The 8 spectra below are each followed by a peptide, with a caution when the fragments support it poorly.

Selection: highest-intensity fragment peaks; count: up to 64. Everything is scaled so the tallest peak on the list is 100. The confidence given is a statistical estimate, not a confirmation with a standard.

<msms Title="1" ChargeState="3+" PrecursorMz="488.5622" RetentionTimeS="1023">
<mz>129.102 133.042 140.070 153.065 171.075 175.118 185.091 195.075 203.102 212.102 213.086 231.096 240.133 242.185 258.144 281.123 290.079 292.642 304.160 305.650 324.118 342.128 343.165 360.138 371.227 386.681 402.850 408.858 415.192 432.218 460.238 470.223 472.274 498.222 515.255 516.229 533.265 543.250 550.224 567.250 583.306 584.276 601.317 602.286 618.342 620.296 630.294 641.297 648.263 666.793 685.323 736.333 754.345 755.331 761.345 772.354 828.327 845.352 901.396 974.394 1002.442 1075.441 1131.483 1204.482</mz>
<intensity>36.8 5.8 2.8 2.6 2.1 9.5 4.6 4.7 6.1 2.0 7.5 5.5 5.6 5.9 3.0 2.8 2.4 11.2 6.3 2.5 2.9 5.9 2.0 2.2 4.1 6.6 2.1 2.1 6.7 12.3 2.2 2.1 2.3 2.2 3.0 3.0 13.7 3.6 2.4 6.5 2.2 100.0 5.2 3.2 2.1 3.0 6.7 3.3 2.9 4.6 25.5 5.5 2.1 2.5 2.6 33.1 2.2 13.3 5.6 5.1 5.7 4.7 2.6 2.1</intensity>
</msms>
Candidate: IKETEC(cam)T(-h2o)STQER
Confidence: 0.75
Alternative assignments: IKETEC(cam)TS(-h2o)TQER, 0.10
These differ only in where the modification sits.
From protein: Neutrophilic granule protein (Ngp, O08692)
Organism: Mus musculus
Measured neutral mass: 1462.665 Da
Ions assigned (best match): [(175.118, "y1"), (304.160, "y2"), (432.218, "y3"), (533.265, "y4"), (620.296, "y5"), (242.185, "b2"), (371.227, "b3"), (472.274, "b4"), (601.317, "b5"), (761.345, "b6"), (415.192, "y3-NH3"), (515.255, "y4-H2O"), (602.286, "y5-H2O"), (685.323, "y6-H2O"), (343.165, "y6-H2O 2+"), (845.352, "y7-H2O"), (974.394, "y8-H2O"), (1075.441, "y9-H2O"), (1204.482, "y10-H2O"), (666.793, "y11-H2O 2+"), (583.306, "b5-H2O"), (342.128, "int(ETE-H2O)"), (360.138, "int(ETE)"), (133.042, "Imm-C(cam)")]

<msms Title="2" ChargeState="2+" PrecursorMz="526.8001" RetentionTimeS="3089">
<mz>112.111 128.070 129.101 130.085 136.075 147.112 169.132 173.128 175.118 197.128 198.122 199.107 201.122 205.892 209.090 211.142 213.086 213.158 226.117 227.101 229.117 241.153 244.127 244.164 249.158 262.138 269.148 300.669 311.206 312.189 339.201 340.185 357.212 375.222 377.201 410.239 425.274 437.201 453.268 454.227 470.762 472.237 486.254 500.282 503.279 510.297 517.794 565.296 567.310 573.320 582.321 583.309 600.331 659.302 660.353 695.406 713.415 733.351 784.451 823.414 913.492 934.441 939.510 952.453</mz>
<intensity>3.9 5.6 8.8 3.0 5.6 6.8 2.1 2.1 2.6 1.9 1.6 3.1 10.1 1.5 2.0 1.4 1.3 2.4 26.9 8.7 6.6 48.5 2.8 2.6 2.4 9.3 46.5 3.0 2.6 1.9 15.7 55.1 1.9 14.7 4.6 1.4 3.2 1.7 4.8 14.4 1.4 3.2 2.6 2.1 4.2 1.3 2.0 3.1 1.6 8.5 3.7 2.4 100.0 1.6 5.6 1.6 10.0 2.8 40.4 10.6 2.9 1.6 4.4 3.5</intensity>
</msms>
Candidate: (+26)-IEAIPQIDK
Confidence: 0.85
Precursor error: -5.4 ppm
Explained intensity: 82%
Bonds covered: 8 of 8
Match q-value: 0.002
From protein: Glutathione S-transferase class-mu 26 kDa isozyme (P08515)
Organism: Schistosoma japonicum
Measured neutral mass: 1051.586 Da
Ions assigned: [(147.112, "y1"), (262.138, "y2"), (375.222, "y3"), (503.279, "y4"), (600.331, "y5"), (300.669, "y5 2+"), (713.415, "y6"), (357.212, "y6 2+"), (784.451, "y7"), (913.492, "y8"), (269.148, "b2"), (340.185, "b3"), (453.268, "b4"), (129.101, "y1-H2O"), (130.085, "y1-NH3"), (244.127, "y2-H2O"), (486.254, "y4-NH3"), (582.321, "y5-H2O"), (583.309, "y5-NH3"), (695.406, "y6-H2O"), (112.111, "a1"), (241.153, "a2"), (312.189, "a3"), (425.274, "a4"), (517.794, "prec-H2O 2+"), (198.122, "int(PQ-CO)"), (201.122, "int(ID-CO)"), (211.142, "int(IP)"), (226.117, "int(PQ)"), (229.117, "int(ID)"), (339.201, "int(IPQ)"), (410.239, "int(AIPQ)"), (454.227, "int(PQID)")]

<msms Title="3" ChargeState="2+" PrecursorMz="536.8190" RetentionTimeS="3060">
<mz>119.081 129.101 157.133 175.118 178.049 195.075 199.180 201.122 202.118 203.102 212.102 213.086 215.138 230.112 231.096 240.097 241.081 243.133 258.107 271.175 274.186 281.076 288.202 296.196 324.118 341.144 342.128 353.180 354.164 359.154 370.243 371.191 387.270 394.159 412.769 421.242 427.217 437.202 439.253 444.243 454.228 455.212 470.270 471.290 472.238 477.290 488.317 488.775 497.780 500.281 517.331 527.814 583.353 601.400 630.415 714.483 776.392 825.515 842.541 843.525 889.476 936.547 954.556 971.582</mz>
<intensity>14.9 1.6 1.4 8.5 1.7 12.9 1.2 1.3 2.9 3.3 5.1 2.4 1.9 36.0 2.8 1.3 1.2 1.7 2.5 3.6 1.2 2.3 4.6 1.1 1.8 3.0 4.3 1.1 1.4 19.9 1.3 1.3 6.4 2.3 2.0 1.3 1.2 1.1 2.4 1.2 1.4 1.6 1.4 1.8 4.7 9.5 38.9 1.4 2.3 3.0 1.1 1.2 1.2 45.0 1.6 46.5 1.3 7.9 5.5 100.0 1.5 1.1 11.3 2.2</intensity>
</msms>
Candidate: TQQ(deam)LITVLR
Confidence: 0.99
Precursor error: -5.0 ppm
Explained intensity: 82%
Bonds covered: 8 of 8
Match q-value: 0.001
From protein: Cathepsin G (Ctsg, P28293)
Organism: Mus musculus
Measured neutral mass: 1071.623 Da
Ions assigned: [(175.118, "y1"), (288.202, "y2"), (387.270, "y3"), (488.317, "y4"), (601.400, "y5"), (714.483, "y6"), (843.525, "y7"), (971.582, "y8"), (230.112, "b2"), (359.154, "b3"), (472.238, "b4"), (271.175, "y2-NH3"), (370.243, "y3-NH3"), (471.290, "y4-NH3"), (825.515, "y7-H2O"), (954.556, "y8-NH3"), (477.290, "y8-H2O 2+"), (212.102, "b2-H2O"), (213.086, "b2-NH3"), (341.144, "b3-H2O"), (342.128, "b3-NH3"), (454.228, "b4-H2O"), (455.212, "b4-NH3"), (202.118, "a2"), (444.243, "a4"), (527.814, "prec-H2O 2+"), (201.122, "int(TV)"), (215.138, "int(IT)"), (243.133, "int(Q(deam)L)"), (258.107, "int(QQ(deam))"), (371.191, "int(QQ(deam)L)")]

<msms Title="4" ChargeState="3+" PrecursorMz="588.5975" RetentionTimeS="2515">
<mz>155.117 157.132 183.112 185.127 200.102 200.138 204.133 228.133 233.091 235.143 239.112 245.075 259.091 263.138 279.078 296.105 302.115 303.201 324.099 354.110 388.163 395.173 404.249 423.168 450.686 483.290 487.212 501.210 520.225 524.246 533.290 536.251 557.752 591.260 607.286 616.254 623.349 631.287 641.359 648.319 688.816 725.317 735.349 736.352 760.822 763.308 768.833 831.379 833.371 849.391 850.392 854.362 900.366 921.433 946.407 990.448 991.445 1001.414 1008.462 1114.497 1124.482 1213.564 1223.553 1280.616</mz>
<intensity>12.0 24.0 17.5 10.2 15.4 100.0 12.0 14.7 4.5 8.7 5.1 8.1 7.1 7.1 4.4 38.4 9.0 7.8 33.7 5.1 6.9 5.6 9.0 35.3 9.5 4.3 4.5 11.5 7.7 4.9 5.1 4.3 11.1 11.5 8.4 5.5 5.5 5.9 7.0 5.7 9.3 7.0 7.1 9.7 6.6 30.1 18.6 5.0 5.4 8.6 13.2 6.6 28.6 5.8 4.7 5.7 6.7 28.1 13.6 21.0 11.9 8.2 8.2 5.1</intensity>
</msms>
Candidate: NIC(cam)YVITHGDAKDQ(deam)E
Confidence: 0.95
Precursor error: -7.1 ppm
Explained intensity: 61%
Bonds covered: 9 of 14
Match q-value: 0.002
Measured neutral mass: 1762.771 Da
Ions assigned: [(520.225, "y4"), (591.260, "y5"), (763.308, "y7"), (900.366, "y8"), (450.686, "y8 2+"), (1001.414, "y9"), (501.210, "y9 2+"), (1114.497, "y10"), (557.752, "y10 2+"), (1213.564, "y11"), (607.286, "y11 2+"), (688.816, "y12 2+"), (768.833, "y13 2+"), (228.133, "b2"), (388.163, "b3"), (259.091, "y2-H2O"), (735.349, "b13-H2O 2+"), (200.138, "a2"), (235.143, "int(YV-CO)"), (239.112, "int(TH)"), (245.075, "int(DQ(deam))"), (263.138, "int(YV)"), (296.105, "int(C(cam)Y-CO)"), (324.099, "int(C(cam)Y)"), (423.168, "int(C(cam)YV)"), (536.251, "int(IC(cam)YV)")]

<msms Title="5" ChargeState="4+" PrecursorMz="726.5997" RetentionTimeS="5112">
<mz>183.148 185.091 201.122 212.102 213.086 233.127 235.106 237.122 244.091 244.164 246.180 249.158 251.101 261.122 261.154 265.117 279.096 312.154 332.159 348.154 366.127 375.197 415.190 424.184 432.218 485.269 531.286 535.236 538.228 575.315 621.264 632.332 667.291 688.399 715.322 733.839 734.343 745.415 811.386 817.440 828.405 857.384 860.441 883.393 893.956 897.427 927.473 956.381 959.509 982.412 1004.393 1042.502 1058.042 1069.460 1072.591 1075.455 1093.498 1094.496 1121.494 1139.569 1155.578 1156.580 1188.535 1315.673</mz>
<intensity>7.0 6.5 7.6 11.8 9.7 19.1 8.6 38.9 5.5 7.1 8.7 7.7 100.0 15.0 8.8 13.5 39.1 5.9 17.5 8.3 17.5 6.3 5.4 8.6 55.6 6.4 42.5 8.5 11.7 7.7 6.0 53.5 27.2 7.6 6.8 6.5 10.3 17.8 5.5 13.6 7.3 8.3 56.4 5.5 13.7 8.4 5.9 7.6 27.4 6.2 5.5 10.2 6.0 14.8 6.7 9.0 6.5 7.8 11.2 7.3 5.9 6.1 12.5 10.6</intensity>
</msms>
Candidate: N(deam)YSPYYNTIDDLKDQIVDLTVGNNK
Confidence: 0.98
Precursor error: -6.0 ppm
Explained intensity: 61%
Bonds covered: 16 of 24
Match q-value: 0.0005
From protein: Keratin, type I cytoskeletal 9 (KRT9, P35527)
Organism: Homo sapiens
Measured neutral mass: 2902.370 Da
Ions assigned: [(261.154, "y2"), (375.197, "y3"), (432.218, "y4"), (531.286, "y5"), (632.332, "y6"), (745.415, "y7"), (860.441, "y8"), (959.509, "y9"), (1072.591, "y10"), (1315.673, "y12"), (893.956, "y16 2+"), (1058.042, "y19 2+"), (1139.569, "y20 2+"), (279.096, "b2"), (366.127, "b3"), (1004.393, "b8"), (415.190, "y4-NH3"), (251.101, "a2"), (185.091, "int(SP)"), (201.122, "int(TV)"), (233.127, "int(PY-CO)"), (244.091, "int(DQ)"), (261.122, "int(PY)"), (348.154, "int(YSP)"), (424.184, "int(PYY)"), (485.269, "int(LKDQ)"), (538.228, "int(PYYN)")]

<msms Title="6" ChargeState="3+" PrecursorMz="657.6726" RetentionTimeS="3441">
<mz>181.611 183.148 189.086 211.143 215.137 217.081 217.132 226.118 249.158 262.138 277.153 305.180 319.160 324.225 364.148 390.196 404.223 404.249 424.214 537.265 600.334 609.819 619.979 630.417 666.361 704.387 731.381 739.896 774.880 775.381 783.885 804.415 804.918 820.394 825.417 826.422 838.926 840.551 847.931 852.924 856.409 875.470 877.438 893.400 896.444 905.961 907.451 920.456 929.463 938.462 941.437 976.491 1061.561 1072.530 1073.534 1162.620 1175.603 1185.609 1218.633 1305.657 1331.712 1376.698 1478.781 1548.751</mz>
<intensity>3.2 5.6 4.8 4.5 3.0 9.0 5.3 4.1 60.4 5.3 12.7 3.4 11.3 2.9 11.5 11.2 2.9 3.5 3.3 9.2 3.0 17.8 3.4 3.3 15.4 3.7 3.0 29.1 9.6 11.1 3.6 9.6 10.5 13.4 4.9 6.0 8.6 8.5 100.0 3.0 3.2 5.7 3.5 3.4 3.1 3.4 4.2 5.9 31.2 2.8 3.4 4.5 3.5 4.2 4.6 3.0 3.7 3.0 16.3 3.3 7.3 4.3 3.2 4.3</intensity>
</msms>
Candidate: LYSEFLGK(cam)RPWFAGDK
Confidence: 0.75
Measured neutral mass: 1969.996 Da
Ions assigned: [(262.138, "y2"), (319.160, "y3"), (390.196, "y4"), (537.265, "y5"), (820.394, "y7"), (976.491, "y8"), (1218.633, "y10"), (609.819, "y10 2+"), (1331.712, "y11"), (666.361, "y11 2+"), (1478.781, "y12"), (739.896, "y12 2+"), (804.415, "y13 2+"), (847.931, "y14 2+"), (929.463, "y15 2+"), (619.979, "y15 3+"), (277.153, "b2"), (731.381, "y12-NH3 2+"), (838.926, "y14-H2O 2+"), (920.456, "y15-H2O 2+"), (249.158, "a2"), (189.086, "int(SE-CO)"), (217.081, "int(SE)"), (364.148, "int(SEF)"), (804.918, "y13 2+ isotope")]

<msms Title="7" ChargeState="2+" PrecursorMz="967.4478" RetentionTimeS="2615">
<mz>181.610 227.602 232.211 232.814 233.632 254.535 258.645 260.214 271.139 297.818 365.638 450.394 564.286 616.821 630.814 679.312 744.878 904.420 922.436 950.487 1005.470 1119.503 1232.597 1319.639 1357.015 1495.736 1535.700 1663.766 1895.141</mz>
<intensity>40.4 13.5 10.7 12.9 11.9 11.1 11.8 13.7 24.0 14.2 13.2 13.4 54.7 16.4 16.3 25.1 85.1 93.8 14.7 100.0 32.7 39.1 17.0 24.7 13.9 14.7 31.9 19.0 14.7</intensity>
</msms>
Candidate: NGVQSESLNTPQN(deam)GNAFR
Confidence: 0.98
Precursor error: -6.0 ppm
Explained intensity: 42%
Bonds covered: 8 of 17
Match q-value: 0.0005
From protein: Cysteine-rich secretory protein LCCL domain-containing 2 (Crispld2, Q8BZQ2)
Organism: Mus musculus
Measured neutral mass: 1932.881 Da
Ions assigned: [(564.286, "y5"), (679.312, "y6"), (904.420, "y8"), (1005.470, "y9"), (1119.503, "y10"), (1232.597, "y11"), (1535.700, "y14"), (1663.766, "y15"), (271.139, "b3")]

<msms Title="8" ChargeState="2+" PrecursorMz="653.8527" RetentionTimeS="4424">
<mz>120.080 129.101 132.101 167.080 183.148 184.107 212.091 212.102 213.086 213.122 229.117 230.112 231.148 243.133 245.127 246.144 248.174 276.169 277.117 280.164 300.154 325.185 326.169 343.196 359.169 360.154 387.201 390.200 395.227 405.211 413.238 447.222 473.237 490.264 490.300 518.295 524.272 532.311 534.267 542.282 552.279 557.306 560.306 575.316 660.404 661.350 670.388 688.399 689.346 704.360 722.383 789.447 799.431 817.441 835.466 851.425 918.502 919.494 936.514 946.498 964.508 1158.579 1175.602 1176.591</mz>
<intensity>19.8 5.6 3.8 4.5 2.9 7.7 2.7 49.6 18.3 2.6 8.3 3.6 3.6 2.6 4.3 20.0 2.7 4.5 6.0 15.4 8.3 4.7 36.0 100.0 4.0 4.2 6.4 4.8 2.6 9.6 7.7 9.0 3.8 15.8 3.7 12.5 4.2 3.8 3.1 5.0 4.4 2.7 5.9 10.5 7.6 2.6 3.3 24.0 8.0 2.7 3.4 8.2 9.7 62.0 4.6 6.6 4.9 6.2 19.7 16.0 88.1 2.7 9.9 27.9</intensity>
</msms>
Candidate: KFELGLEFPNL
Confidence: 0.99
Precursor error: -4.6 ppm
Explained intensity: 80%
Bonds covered: 9 of 10
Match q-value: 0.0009
From protein: Glutathione S-transferase class-mu 26 kDa isozyme (P08515)
Organism: Schistosoma japonicum
Measured neutral mass: 1305.691 Da
Specificity: one end was not made by the enzyme
Ions assigned: [(132.101, "y1"), (246.144, "y2"), (343.196, "y3"), (490.264, "y4"), (276.169, "b2"), (405.211, "b3"), (518.295, "b4"), (575.316, "b5"), (688.399, "b6"), (817.441, "b7"), (964.508, "b8"), (1175.602, "b10"), (229.117, "y2-NH3"), (325.185, "y3-H2O"), (326.169, "y3-NH3"), (473.237, "y4-NH3"), (387.201, "b3-H2O"), (557.306, "b5-H2O"), (670.388, "b6-H2O"), (799.431, "b7-H2O"), (946.498, "b8-H2O"), (1158.579, "b10-NH3"), (248.174, "a2"), (490.300, "a4"), (660.404, "a6"), (789.447, "a7"), (936.514, "a8"), (184.107, "int(PN-CO)"), (212.102, "int(PN)"), (243.133, "int(EL)"), (245.127, "int(FP)"), (277.117, "int(FE)"), (300.154, "int(ELG)"), (359.169, "int(FPN)"), (390.200, "int(FEL)"), (413.238, "int(ELGL)"), (447.222, "int(FELG)"), (120.080, "Imm-F")]

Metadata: Sample organism: Mus musculus. Conditions of this sample: material: neutrophils; treatment: fMLP; bait GST-Rac1-G15A; extract: GST-Rac1-G15A pull-down, high-pH reversed-phase fractions. Protease for the digest: trypsin. Acquired on Orbitrap Fusion Lumos with HCD.